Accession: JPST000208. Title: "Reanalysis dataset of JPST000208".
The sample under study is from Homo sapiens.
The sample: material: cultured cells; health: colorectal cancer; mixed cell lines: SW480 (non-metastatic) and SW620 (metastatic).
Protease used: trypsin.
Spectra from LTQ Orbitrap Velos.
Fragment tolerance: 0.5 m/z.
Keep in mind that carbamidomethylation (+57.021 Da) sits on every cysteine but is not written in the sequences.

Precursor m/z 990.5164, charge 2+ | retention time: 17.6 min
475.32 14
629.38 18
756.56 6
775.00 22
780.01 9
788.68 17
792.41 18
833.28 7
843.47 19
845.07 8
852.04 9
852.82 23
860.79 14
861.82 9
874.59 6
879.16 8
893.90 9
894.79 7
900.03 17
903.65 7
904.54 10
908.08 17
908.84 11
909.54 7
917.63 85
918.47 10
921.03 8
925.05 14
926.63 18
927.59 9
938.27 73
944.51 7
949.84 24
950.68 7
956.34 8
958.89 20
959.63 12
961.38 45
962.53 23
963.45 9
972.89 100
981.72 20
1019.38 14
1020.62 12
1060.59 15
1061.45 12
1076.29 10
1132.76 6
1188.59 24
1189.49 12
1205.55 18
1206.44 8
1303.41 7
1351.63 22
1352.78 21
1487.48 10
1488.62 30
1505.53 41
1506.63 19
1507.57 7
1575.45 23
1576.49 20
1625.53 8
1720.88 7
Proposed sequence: YIKSHYKVGENADSQIK
Estimated confidence: 99%
Bonds covered: 10 of 16
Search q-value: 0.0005
Protein match: Histone H1.0 (H1-0, P07305)
Residues: 53-69
Taxon: Homo sapiens
Peaks accounted for: y8 at 904.54, y9 +G at 961.38, y10 +V at 1060.59, y11 +K at 1188.59, y12 +Y at 1351.63, y13 +H at 1488.62, b5 at 629.38, b6 +Y at 792.41, b8 +KV at 1019.38, b10 +GE at 1205.55, b13 +NAD at 1505.53, b15 +SQ at 1720.88, b16++ +I at 917.63, y9-NH3 at 944.51, y4 or b4-NH3 at 475.32, precursor-H2O++ at 981.72, y9 M+1 at 962.53, y10 M+1 at 1061.45, y11 M+1 at 1189.49, b10 M+1 at 1206.44, y12 M+1 at 1352.78, b13 M+1 at 1506.63